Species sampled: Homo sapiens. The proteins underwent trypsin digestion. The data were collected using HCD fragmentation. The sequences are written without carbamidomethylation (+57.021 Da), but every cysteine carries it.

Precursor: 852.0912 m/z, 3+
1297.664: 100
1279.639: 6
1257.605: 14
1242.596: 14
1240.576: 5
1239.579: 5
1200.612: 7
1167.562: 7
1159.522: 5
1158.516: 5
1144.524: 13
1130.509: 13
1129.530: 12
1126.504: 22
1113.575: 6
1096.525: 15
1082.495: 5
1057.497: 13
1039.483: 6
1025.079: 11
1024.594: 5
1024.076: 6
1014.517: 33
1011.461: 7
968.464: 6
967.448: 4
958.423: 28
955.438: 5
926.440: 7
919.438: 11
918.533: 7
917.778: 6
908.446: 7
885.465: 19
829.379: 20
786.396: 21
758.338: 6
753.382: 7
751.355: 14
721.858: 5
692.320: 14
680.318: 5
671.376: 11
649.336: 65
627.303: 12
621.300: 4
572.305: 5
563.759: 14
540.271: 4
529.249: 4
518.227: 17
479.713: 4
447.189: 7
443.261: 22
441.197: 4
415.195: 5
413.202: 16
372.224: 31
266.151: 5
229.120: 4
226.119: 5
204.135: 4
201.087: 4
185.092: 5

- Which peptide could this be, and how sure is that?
  AEVM[+15.9949]APDVEVSLPSVEVDVEAPGAK
ID confidence: high

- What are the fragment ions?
  - int. PS, 185.092
- b2, 201.087
- int. APG, 226.119
- int. EV, 229.120
- y4, 372.224
- int. PSVE, 413.202
- int. PDVE, 441.197
- y5, 443.261
- b4, 447.189
- b5, 518.227
- int. PDVEV, 540.271
- y6, 572.305
- int. PDVEVS, 627.303
- y13++, 649.336
- y7, 671.376
- y8, 786.396
- b8, 829.379
- y9, 885.465
- b9, 958.423
- y10, 1014.517
- b10-H2O, 1039.483
- b10, 1057.497
- y11, 1113.575
- b11-H2O, 1126.504
- b11, 1144.524
- y12, 1200.612
- b12-H2O, 1239.579
- b12-H2O isotope, 1240.576
- b12, 1257.605
- y13-H2O, 1279.639
- y13, 1297.664